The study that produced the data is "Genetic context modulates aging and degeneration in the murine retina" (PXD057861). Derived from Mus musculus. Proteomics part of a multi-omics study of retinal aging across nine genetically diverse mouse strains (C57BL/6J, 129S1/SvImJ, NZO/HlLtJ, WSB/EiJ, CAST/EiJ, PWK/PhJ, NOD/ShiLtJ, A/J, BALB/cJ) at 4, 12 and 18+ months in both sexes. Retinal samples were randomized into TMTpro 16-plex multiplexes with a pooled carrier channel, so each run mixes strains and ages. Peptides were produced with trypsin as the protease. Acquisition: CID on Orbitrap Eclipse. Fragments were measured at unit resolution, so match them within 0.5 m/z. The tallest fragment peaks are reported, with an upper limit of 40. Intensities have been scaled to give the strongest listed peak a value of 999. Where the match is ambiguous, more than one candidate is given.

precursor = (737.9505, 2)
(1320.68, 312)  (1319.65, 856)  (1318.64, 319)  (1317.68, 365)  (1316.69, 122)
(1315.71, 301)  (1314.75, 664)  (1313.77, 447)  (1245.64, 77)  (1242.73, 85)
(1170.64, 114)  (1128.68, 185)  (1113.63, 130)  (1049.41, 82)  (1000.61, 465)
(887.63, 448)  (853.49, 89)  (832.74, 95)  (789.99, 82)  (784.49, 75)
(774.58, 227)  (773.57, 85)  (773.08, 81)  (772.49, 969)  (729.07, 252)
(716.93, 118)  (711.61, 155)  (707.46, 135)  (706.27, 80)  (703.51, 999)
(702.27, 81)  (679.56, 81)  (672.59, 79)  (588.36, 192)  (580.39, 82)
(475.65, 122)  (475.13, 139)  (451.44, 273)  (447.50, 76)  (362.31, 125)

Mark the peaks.
y_4	475.13
y_7	772.49
y_9	1000.61
y_10	1113.63
b_1	362.31
b_4	703.51
b_5	774.58
b_8	1128.68
a_2	447.50
y_5 or b_3	588.36
y_8 or b_6	887.63
p-H2O(2+)	729.07

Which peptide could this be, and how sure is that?
* [TMTpro]-GILDALLQTAR [99%]

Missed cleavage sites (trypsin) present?
Count: 0.

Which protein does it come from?
Solute carrier family 25 member 35 (Slc25a35, Q5SWT3), residues 249 to 259.

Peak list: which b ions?
b1, b4, b5 and b8.

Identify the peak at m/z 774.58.
The ion at m/z 774.58 is b_5, corresponding to the first 5 residues (GILDA), charge 1+.